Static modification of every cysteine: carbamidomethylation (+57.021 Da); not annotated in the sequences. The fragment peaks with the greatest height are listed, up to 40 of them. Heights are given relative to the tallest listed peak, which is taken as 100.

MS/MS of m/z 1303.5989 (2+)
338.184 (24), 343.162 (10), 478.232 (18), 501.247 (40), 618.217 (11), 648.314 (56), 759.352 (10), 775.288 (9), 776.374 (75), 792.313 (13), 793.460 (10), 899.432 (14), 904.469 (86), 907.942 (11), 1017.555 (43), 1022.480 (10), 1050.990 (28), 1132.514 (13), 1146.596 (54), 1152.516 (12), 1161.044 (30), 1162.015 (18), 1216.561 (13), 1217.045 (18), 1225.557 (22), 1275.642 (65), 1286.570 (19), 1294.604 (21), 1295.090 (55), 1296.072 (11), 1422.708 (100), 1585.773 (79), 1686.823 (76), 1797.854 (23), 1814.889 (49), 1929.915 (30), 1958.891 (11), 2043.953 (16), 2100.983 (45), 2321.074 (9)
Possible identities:
1. GVEGYGNDQTYFEEIKQFYYR 99%
Elemental formula: C120H164N28O38; Monoisotopic mass: 2605.1761 Da; Intensity explained: 93%; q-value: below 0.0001; Source protein: Transcription elongation factor SPT6 (SUPT6H, Q7KZ85); Protein positions: 675-695; Observed mass: 2605.183 Da
Interpreted peaks: {"y2": 338.18, "b4": 343.16, "y3": 501.25, "y4": 648.31, "y5-NH3": 759.35, "b8-NH3": 775.29, "y5": 776.37, "b8": 792.31, "y13-NH3(2+)": 899.43, "y6": 904.47, "y13(2+)": 907.94, "y7": 1017.56, "y15(2+)": 1022.48, "y16(2+)": 1050.99, "y17(2+)": 1132.51, "y8": 1146.60, "y18-NH3(2+)": 1152.52, "y18(2+)": 1161.04, "b20(2+)": 1216.56, "y19-NH3(2+)": 1217.05, "y19(2+)": 1225.56, "y9": 1275.64, "parent-H2O(2+)": 1294.60, "parent-NH3(2+)": 1295.09, "y10": 1422.71, "y11": 1585.77, "y12": 1686.82, "y13-NH3": 1797.85, "y13": 1814.89, "y14": 1929.92, "b17": 1958.89, "y15": 2043.95, "y16": 2100.98, "y18": 2321.07}

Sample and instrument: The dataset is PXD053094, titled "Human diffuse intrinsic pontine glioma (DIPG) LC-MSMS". Sample from Homo sapiens. The sample: material: anti-Flag immunoprecipitate from whole-cell lysate; extract: Flag affinity pull-down, SDS-PAGE gel bands. Digestion protease: trypsin. Tandem mass spectra were obtained on Q Exactive HF by means of HCD fragmentation.